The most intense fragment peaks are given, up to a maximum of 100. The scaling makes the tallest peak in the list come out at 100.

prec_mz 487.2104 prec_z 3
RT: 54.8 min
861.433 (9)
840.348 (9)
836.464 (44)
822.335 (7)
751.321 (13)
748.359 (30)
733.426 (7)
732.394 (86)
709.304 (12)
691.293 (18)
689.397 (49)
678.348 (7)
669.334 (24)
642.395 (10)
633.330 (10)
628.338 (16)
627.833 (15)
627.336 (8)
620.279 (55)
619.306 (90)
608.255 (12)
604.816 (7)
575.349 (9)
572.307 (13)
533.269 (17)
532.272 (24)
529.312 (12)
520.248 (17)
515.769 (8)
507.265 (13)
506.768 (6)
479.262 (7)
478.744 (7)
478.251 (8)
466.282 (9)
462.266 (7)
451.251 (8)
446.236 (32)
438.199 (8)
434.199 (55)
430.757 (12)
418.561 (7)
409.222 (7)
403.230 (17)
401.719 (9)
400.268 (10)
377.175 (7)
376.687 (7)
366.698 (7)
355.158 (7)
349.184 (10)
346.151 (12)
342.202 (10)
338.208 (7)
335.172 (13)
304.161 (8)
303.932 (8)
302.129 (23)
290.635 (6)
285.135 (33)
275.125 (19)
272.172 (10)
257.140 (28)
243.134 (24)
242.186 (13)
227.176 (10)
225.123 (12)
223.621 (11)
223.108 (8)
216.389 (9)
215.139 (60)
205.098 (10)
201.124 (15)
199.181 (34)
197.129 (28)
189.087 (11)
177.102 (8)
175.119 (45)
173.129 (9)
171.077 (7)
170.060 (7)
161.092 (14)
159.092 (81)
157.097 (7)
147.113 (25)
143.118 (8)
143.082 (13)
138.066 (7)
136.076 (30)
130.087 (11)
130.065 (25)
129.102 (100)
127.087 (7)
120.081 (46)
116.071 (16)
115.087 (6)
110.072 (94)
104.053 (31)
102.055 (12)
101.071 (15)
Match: HHEGFTMWGSDR - near certain
Mods: none; Chemical formula: C63H86N20O19S; Calculated monoisotopic mass: 1458.6099 Da; Error: -0.3 ppm; Bonds covered: 7 of 11; From protein: Plasma alpha-L-fucosidase (Fuca2, Q99KR8); Position in protein: 129-140; Organism: Mus musculus; Measured neutral mass: 1458.609 Da
Peaks accounted for:
| m/z | ion |
|---|---|
| 110.072 | immonium H |
| 159.092 | immonium W |
| 620.279 | y5+ |
| 434.199 | y4+ |
| 120.081 | immonium F |
| 175.119 | y1+ |
| 104.053 | immonium M |
| 302.129 | y5-NH3++ |
| 275.125 | b2+ |
| 691.293 | b6-H2O+ |
| 751.321 | y6+ |
| 709.304 | b6+ |
| 608.255 | b5+ |
| 102.055 | immonium E |
| 346.151 | b6-H2O++ |
| 840.348 | b7+ |
| 355.158 | b6++ |
| 377.175 | y3+ |
| 138.066 | b2++ |
| 822.335 | b7-H2O+ |

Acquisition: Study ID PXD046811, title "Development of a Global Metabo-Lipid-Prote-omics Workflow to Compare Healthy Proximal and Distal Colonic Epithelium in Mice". Species of origin: Mus musculus. MTBE/MeOH/NH4Cl extraction; protein pellet lysed in urea, reduced, alkylated, trypsin digested, C18 desalted; nanoLC Q Exactive HF-X, DDA, positive mode. Sample details: genotype: wild type; health: healthy. Protein cleavage by trypsin. Which instrument and fragmentation? Q Exactive HF-X and HCD.